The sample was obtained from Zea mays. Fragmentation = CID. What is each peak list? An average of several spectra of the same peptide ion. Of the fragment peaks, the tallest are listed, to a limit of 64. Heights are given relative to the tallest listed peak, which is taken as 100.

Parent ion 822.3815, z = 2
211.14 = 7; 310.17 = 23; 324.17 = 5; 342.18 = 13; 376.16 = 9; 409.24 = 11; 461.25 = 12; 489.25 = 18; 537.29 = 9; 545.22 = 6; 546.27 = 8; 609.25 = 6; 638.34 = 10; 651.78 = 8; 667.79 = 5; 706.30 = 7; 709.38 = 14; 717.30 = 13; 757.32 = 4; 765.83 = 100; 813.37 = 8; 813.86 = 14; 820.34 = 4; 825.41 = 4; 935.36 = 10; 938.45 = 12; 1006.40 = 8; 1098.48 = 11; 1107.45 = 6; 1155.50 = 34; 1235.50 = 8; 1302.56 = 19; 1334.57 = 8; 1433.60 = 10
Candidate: LPMFGC[Carbamidomethyl]NDATQVYK 99%
Mods: carbamidomethylation on C6
Calculated monoisotopic mass: 1642.7483 Da
Intensity explained: 95%
Protein match: Ribulose bisphosphate carboxylase small subunit, chloroplastic (RBCS, P05348)
Protein positions: 118-131
Labelled peaks: b2 (211.14); y2 (310.17); b3-H2O (324.17); b3 (342.18); internal-PMF (376.16); y3 (409.24); a4 (461.25); b4 (489.25); y4 (537.29); b5 (546.27); y5 (638.34); y11²⁺ (651.78); b6 (706.30); y6 (709.38); y12²⁺ (717.30); y13-NH3²⁺ (757.32); y13²⁺ (765.83); precursor-H2O²⁺ (813.37); precursor-NH3²⁺ (813.86); b7 (820.34); b8 (935.36); y8 (938.45); b9 (1006.40); y9 (1098.48); b10 (1107.45); y10 (1155.50); b11 (1235.50); y11 (1302.56); b12 (1334.57); y12 (1433.60)